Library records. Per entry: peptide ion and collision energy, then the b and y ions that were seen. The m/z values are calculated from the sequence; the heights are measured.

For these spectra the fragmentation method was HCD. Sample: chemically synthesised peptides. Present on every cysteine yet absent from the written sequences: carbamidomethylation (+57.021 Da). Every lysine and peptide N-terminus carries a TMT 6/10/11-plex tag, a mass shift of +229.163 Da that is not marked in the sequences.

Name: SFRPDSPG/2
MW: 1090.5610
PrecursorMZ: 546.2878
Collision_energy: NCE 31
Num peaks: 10
173.09 110 y2+
260.12 40 y3+
416.73 999 b5++
460.25 150 b6++
464.27 10 b2+
472.20 30 y5+
508.77 30 b7++
620.37 20 b3+
775.37 30 y7+
832.45 30 b5+

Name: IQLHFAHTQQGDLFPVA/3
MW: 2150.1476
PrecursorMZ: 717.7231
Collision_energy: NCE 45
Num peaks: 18
189.12 280 y2+
286.18 589 y3+
343.25 490 b1+
361.23 709 b4++
434.77 400 b5++
470.28 340 b6++
471.31 889 b2+
538.81 280 b7++
584.40 939 b3+
589.34 270 b8++
653.37 210 b9++
717.40 110 b10++
721.46 999 b4+
745.91 90 b11++
803.42 360 b12++
868.52 719 b5+
939.56 889 b6+
1076.62 90 b7+

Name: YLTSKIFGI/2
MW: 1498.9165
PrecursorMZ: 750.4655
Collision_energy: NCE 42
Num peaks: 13
189.12 20 y2+
393.23 999 b1+
449.28 10 y4+
506.32 539 b2+
526.33 759 b5++
582.87 290 b6++
607.37 360 b3+
656.41 130 b7++
684.92 70 b8++
694.40 320 b4+
806.53 120 y5+
994.61 170 y7+
1107.70 100 y8+